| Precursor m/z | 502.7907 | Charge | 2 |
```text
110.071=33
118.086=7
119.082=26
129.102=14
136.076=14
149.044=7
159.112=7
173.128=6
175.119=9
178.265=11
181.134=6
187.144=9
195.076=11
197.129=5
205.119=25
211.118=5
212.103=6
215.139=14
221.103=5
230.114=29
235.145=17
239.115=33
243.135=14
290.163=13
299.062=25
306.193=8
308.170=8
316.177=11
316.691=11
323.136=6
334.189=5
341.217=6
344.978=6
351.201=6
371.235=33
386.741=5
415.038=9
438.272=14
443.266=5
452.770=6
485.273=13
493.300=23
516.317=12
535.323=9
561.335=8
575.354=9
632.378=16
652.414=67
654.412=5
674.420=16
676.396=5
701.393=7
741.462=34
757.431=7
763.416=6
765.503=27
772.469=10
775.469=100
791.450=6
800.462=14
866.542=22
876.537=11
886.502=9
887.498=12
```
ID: TQTIRTVSV
Posterior probability: 99%
Other candidates: n/a
Molecular formula: C42H77N13O15
Intensity explained: 27%
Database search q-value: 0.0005
Organism: Homo sapiens
Measured neutral mass: 1003.567 Da
Order taken from the database: T1-Q2, R5-T6
Peak assignments: 118.09 is y1 | 205.12 is y2 | 561.34 is y5 | 674.42 is y6 | 775.47 is y7 | 230.11 is b2 | 701.39 is b6 | 351.20 is b6^2 | 800.46 is b7 | 887.50 is b8 | 886.50 is y8-NH3 | 443.27 is y8-H2O^2 | 212.10 is b2-H2O | 772.47 is a7

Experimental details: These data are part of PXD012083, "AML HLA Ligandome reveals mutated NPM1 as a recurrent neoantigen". Sample from Homo sapiens. Experimental condition: clinical group: acute myeloid leukemia; extract: HLA-bound peptides (immunoprecipitation). These peptides were analyzed without prior protease digestion. The spectra were recorded with HCD fragmentation.